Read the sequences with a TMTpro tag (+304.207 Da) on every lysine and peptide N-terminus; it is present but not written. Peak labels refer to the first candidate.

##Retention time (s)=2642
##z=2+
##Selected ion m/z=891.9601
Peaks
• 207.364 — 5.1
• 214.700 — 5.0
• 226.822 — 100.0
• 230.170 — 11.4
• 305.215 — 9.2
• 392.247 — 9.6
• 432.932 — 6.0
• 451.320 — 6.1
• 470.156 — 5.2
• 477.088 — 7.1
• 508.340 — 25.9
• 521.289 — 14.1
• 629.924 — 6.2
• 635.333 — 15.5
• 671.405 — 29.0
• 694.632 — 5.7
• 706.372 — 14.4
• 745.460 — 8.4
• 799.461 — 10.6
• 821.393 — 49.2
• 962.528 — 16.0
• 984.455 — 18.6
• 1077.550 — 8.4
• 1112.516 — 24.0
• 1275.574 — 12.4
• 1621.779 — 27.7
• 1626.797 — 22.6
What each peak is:
y1 +K: 451.32
y2 +G: 508.34
y3 +Y: 671.41
y4 +Q: 799.46
y5 +Y: 962.53
y6 +D: 1077.55
b1 +S: 392.25
b2 +E: 521.29
b3 +N: 635.33
b4 +A: 706.37
b5 +D: 821.39
b6 +Y: 984.46
b7 +Q: 1112.52
b8 +Y: 1275.57
tag ion: 305.22
ID: SENADYQYGK [99%]
Chemical formula: C66[13C]14H121N15[15N]4O26 | Error: -1.4 ppm | Intensity explained: 56% | Bond coverage: 9 of 9

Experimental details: This one is from Bdellovibrio bacteriovorus HD100. The sample: strain: HD100 and K-12 MG1655; material: cell pellet; genotype: wild type; medium: Ca/HEPES buffer. Digestion: trypsin. Instrument = Orbitrap Fusion Lumos.